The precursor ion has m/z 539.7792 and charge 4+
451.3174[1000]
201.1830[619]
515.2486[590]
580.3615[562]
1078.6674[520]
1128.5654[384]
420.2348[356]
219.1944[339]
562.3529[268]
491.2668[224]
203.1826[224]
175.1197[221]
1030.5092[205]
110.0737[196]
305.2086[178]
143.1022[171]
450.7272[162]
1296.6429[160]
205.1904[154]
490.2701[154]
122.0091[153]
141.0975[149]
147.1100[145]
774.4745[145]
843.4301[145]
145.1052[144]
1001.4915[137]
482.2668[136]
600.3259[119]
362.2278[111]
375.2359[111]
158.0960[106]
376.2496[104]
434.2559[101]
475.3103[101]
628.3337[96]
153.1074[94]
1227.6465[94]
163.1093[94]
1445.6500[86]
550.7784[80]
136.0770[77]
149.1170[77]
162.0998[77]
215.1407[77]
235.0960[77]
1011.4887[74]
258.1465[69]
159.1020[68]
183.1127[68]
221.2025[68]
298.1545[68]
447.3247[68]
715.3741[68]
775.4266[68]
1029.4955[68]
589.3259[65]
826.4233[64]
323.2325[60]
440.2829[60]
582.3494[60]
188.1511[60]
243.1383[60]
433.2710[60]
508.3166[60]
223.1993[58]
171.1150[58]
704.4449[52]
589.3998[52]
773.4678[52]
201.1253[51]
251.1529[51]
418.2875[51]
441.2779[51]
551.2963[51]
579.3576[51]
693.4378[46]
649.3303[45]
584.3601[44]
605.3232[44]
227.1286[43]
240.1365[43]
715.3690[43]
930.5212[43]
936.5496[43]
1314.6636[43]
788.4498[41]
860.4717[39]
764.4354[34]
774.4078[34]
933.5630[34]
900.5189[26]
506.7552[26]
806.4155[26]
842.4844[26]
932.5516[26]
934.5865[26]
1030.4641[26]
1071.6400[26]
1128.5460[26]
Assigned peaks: [(451.3174, "y1+ +K(+304.21)"), (580.3615, "y2+ +E"), (693.4378, "y3+ +L"), (420.2348, "b1+ +(+304.21)-D"), (628.3337, "b3+ +AH"), (715.3690, "b4+ +S"), (843.4301, "b5+ +Q"), (450.7272, "b6++ +G"), (1029.4955, "b7+ +E"), (515.2486, "b7++"), (1128.5654, "b8+ +V"), (1227.6465, "b9+ +V"), (1314.6636, "b10+ +S"), (562.3529, "y2-H2O+"), (1011.4887, "b7-H2O+"), (605.3232, "b9-H2O++"), (1296.6429, "b10-H2O+"), (649.3303, "b10-NH3++"), (1445.6500, "b11-H2O+"), (1001.4915, "a7+"), (110.0737, "imm H")]
Peptide: (+304.21)-DAHSQGEVVSC(+45.99)LEK(+304.21)
Conf.: confident
Molecular formula: C76[13C]14H150N24[15N]2O30S2
Monoisotopic mass: 2155.0863 Da
Mass error: +0.6 ppm
Explained intensity: 38%
Bond coverage: 12 of 13
Protein match: Golgi apparatus protein 1 (GLG1, Q92896)

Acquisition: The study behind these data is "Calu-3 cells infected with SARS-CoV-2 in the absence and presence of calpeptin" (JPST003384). Taxonomy: Homo sapiens. Digestion protease: trypsin. Instrument: TripleTOF 5600.